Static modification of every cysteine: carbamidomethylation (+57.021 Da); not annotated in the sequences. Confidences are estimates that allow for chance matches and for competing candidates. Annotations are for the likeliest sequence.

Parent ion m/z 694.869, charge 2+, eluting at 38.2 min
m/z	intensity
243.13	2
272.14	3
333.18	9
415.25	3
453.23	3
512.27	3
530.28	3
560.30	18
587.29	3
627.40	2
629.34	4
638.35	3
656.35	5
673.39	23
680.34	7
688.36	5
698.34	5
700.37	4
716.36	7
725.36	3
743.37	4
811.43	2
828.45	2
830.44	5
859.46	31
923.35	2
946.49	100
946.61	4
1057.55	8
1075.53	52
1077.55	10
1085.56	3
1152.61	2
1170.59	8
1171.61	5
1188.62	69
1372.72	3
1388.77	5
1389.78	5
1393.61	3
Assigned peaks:
y3 +EGK: 333.18
y5 +NL: 560.30
y6 +L: 673.39
y7 +W: 859.46
y8 +S: 946.49
y9 +E: 1075.53
y10 +L: 1188.62
b5: 530.28
b6 +W: 716.36
y6-NH3: 656.35
y9-H2O: 1057.55
y10-NH3: 1171.61
b5-H2O: 512.27
b6-H2O: 698.34
b7-H2O: 811.43
a6: 688.36
int LE: 243.13
Shortlist:
- SILESWLNLEGK [0.99]
PTMs: none | Theoretical neutral mass: 1387.7347 Da | Matched intensity: 79% | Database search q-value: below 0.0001 | Observed mass: 1387.723 Da

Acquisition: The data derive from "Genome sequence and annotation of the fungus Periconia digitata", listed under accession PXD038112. The sample analysed here came from Periconia digitata. Experimental condition: strain: Y3 (CNCM I-4278); material: mycelium. Digestion: trypsin. Instrument | timsTOF Pro.